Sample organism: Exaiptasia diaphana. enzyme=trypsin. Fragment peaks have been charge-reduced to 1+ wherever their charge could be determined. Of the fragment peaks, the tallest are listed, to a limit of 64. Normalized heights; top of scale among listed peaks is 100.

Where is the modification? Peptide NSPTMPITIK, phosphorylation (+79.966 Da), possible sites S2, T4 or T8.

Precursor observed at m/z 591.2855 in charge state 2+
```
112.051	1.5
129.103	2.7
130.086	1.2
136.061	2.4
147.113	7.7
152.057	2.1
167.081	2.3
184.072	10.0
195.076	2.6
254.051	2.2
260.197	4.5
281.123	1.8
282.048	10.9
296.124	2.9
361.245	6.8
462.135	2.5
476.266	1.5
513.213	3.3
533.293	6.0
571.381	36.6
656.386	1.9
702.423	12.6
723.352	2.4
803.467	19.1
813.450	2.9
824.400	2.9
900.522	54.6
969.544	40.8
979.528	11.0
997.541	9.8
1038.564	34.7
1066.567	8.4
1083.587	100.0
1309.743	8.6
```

Compatible with b_2 at 282.048, y_7 at 803.467 and y_8 at 900.522: S2. Not compatible: T4. Putting the modification on S2 matches y_5 at 571.381, y_7 at 803.467 and y_8 at 900.522; putting it on T8 does not. The modification resides on S2; written in full, NS[Phospho]PTMPITIK.

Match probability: 0.99
Peak assignments: y_1-H2O 129.103 | y_1-NH3 130.086 | y_1 147.113 | b_2-H3PO4 184.072 | a_2 254.051 | y_2 260.197 | b_3-H3PO4 281.123 | b_2 282.048 | y_3 361.245 | b_4-H2O 462.135 | b_5-H3PO4 513.213 | y_5 571.381 | y_6 702.423 | b_7-H3PO4 723.352 | y_7 803.467 | b_8-H3PO4 824.400 | y_8 900.522 | y_9-H3PO4 969.544